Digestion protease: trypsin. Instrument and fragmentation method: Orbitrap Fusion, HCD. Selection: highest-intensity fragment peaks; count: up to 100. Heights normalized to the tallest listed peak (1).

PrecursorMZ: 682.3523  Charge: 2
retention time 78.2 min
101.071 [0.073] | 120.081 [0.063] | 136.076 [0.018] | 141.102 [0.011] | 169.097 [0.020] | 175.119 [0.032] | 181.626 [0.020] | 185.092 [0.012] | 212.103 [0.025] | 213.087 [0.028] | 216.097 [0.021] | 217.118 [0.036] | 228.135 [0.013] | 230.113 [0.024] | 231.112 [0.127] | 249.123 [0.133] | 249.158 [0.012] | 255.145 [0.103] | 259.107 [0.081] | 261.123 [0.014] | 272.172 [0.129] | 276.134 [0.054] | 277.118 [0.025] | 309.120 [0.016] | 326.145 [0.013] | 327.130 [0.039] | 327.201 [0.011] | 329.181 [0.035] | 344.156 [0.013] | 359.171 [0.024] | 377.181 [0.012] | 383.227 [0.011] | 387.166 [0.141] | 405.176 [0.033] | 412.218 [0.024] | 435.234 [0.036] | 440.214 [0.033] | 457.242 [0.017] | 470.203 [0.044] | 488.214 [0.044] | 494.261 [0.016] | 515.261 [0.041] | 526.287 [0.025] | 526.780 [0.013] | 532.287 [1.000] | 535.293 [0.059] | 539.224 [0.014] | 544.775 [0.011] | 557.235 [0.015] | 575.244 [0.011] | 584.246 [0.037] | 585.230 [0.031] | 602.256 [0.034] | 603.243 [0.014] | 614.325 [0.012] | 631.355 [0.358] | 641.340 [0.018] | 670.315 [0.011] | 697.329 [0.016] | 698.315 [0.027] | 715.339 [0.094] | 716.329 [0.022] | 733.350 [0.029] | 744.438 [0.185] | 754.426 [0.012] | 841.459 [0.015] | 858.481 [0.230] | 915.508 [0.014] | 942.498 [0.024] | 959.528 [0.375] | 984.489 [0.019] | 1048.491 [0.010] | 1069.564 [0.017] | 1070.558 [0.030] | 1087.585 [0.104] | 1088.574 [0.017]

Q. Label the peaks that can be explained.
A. 532.287 is y4, 959.528 is y8, 631.355 is y5, 858.481 is y7, 744.438 is y6, 387.166 is b3-H2O, 249.123 is a2, 272.172 is y2, 1087.585 is y9, 255.145 is y2-NH3, 715.339 is b6-H2O, 259.107 is b2-H2O, 101.071 is imm(Q), 120.081 is imm(F), 535.293 is y9-H2O^2+, 276.134 is internal FQ, 488.214 is b4-H2O, 515.261 is y4-NH3, 435.234 is y3, 329.181 is internal TNL, 602.256 is b5-H2O, 405.176 is b3, 175.119 is y1, 1070.558 is y9-NH3, 733.350 is b6, 212.103 is internal QT-H2O, 277.118 is b2, 942.498 is y8-NH3, 230.113 is internal QT, 716.329 is b6-NH3, 216.097 is internal TN, 136.076 is imm(Y), 457.242 is internal QTNL, 841.459 is y7-NH3, 603.243 is b5-NH3, 261.123 is internal PY, 326.145 is internal QTN-H2O, 344.156 is internal QTN, 228.135 is internal NL, 614.325 is y5-NH3, 377.181 is a3, 327.201 is internal NLV

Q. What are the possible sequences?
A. {"EFQTNLVPYPR": 0.99}